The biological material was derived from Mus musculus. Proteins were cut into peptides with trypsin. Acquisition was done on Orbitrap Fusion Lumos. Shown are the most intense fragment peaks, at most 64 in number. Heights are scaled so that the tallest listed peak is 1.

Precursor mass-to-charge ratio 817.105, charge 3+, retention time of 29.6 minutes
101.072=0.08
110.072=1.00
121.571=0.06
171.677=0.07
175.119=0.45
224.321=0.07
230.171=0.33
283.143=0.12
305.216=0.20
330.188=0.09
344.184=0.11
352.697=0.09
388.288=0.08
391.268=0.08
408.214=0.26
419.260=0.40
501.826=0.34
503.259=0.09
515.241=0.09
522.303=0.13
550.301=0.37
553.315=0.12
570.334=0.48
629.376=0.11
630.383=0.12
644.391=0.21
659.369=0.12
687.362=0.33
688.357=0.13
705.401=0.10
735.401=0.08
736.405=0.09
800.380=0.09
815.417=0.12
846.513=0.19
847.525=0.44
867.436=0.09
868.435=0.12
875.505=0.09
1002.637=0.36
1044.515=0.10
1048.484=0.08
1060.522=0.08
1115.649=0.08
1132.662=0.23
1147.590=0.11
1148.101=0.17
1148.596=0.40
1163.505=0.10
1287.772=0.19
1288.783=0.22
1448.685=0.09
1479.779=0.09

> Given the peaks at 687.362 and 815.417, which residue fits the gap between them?
The two peaks differ by 128.055; this matches glutamine (Q), residue mass 128.059.

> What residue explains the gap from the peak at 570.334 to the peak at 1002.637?
The separation is 432.303, consistent with lysine (K) with a TMTpro tag at residue mass 432.302.

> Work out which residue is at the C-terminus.
Arginine (R).

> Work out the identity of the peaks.
110.072 [imm H], 570.334 [y5+], 175.119 [y1+], 419.260 [b1+], 550.301 [b2+], 1002.637 [y6+], 501.826 [y6++], 687.362 [b3+], 408.214 [b4++], 1288.783 [y9+ M+1], 644.391 [y9++], 305.216 [intact tag], 1287.772 [y9+], 522.303 [a2+], 553.315 [y5-NH3+], 659.369 [a3+], 283.143 [PGQ internal], 815.417 [b4+], 344.184 [b3++], 391.268 [a1+], 101.072 [imm Q]

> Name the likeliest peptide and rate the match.
- (+304.21)-NMHQMTDGLDK(+304.21)PGQIR: very high

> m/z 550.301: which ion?
m/z 550.301 is labelled b2+, which refers to the first 2 residues (NM), charge 1+.

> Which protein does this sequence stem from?
Sodium- and chloride-dependent GABA transporter 1 (Slc6a1, P31648), residues 196 to 211; the same sequence is also encoded elsewhere (other genes: 1).

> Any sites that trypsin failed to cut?
Zero.

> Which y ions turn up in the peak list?
y1, y5, y6 and y9.